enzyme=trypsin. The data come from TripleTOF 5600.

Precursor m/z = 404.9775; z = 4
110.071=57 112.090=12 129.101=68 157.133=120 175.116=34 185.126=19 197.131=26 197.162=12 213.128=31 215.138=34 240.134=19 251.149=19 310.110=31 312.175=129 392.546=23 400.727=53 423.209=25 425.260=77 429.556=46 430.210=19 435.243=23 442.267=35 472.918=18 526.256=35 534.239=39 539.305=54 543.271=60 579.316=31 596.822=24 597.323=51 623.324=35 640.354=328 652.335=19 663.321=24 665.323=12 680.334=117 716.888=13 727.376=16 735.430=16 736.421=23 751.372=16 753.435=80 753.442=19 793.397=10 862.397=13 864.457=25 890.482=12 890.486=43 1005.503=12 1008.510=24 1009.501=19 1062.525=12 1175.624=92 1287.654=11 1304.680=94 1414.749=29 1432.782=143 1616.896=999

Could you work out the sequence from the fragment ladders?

The precursor's neutral mass is 1615.881 Da, given m/z 404.9775 and charge 4+.

y series read C-terminus first; origin at water plus a proton (19.018):
y1 175.116: +156.098 = R
y2 312.175: +137.059 = H
y3 425.260: +113.085 = L/I
y4 539.305: +114.045 = N
y5 640.354: +101.049 = T
y6 753.435: +113.081 = L/I
y7 890.486: +137.051 = H
y8 1005.503: +115.017 = D
y9 1062.525: +57.022 = G
y10 1175.624: +113.099 = L/I
y11 1304.680: +129.056 = E
y12 1432.782: +128.102 = K
Last y ion to whole peptide (MH+): 184.11 = a gap consistent with A + L/I

The b series is read from the N-terminus and starts from a proton (1.007):
b2 185.126: +184.119 = a gap consistent with A + L/I
b4 442.267: +257.141 = a gap consistent with E + K, or R + T
b ion 864.457: +422.190 = an unassigned stretch

Together the steps give <184.119>KELGDHLTNLHR, with each open stretch written as its mass. L is written for L/I.

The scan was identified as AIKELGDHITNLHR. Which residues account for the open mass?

184.119 = AI (calculated 184.121)
Its calculated mass is 1615.879 Da, and the precursor gives 1615.881.

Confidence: 99%
Fragment annotation: 175.12 [y1], 312.18 [y2], 425.26 [y3], 539.31 [y4], 640.35 [y5], 753.44 [y6], 890.49 [y7], 1005.50 [y8], 1062.53 [y9], 1175.62 [y10], 392.55 [y10^3], 1304.68 [y11], 1432.78 [y12], 716.89 [y12^2], 185.13 [b2], 442.27 [b4], 864.46 [b8], 596.82 [b11^2], 623.32 [y5-17], 735.43 [y6-18], 736.42 [y6-17], 579.32 [y10-18^2], 1287.65 [y11-17], 1414.75 [y12-18], 157.13 [a2], 400.73 [precursor-17^4], 215.14 [internal-IT], 251.15 [internal-HI], 110.07 [H immonium]